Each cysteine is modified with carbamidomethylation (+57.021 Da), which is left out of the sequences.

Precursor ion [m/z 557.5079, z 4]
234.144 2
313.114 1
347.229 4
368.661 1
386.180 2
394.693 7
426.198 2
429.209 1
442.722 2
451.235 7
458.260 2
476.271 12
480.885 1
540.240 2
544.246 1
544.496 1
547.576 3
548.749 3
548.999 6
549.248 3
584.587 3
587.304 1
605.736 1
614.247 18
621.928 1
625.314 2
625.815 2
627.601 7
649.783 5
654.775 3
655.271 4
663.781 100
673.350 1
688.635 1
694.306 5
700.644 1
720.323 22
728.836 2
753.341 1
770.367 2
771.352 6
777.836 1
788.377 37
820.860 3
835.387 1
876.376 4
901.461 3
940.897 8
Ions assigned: no ion series assigned
Proposed peptides: no peptide assigned
Observed mass: 2226.002 Da

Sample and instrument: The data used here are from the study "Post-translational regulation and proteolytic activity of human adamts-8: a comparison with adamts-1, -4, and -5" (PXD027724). The origin of the sample is Homo sapiens. Sample conditions: material: recombinant osteopontin in vitro digest; treatment: ADAMTS8 digestion. Proteolysis: trypsin. The fragmentation method was CID, and the measurements were made on Orbitrap Fusion Lumos.